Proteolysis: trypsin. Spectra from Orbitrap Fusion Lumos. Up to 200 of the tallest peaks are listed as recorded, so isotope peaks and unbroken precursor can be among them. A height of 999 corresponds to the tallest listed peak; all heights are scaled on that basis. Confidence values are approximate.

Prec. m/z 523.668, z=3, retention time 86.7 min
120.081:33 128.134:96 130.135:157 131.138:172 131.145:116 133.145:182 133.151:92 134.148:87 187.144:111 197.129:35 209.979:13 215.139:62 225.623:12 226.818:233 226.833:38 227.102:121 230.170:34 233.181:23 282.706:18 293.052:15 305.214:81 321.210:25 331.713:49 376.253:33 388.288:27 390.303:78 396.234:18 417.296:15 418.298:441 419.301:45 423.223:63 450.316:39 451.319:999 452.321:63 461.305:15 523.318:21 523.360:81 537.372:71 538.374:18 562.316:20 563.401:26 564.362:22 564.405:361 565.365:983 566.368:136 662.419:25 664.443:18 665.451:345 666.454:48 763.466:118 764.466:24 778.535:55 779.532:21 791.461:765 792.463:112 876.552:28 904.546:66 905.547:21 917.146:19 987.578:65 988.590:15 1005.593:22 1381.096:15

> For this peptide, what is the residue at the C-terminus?
K, that is, lysine.

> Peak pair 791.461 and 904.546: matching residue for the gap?
Measured gap 113.085 versus residue mass 113.084: a match to leucine or isoleucine (L/I).

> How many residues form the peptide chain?
Peptide length = 8 residues.

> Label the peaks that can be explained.
451.319 y_1, 564.405 y_2, 282.706 y_2++, 665.451 y_3, 778.535 y_4, 418.298 b_1, 565.365 b_2, 662.419 b_3, 791.461 b_4, 904.546 b_5, 1005.593 b_6, 987.578 b_6-H2O, 390.303 a_1, 537.372 a_2, 763.466 a_4, 876.552 a_5, 187.144 int IT-CO, 197.129 int IT-H2O, 215.139 int IT, 227.102 int PE, 120.081 F immonium, 305.214 whole tag, 128.134 reporter ion, 130.135 reporter ion, 131.138 reporter ion, 131.145 reporter ion, 133.145 reporter ion, 133.151 reporter ion, 134.148 reporter ion, 419.301 b_1 iso1, 452.321 y_1 iso1, 538.374 a_2 iso1, 566.368 b_2 iso1, 666.454 y_3 iso1, 764.466 a_4 iso1, 779.532 y_4 iso1, 792.463 b_4 iso1, 905.547 b_5 iso1

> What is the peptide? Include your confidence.
#1 (tmtpro)-LFPEITIK(tmtpro), 99%

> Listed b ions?
b1, b2, b3, b4, b5 and b6.

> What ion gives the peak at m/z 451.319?
The identity of the m/z 451.319 peak is y_1: the last residue (K), charge 1+.

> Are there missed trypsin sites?
None present.

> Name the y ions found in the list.
y1, y2, y3 and y4.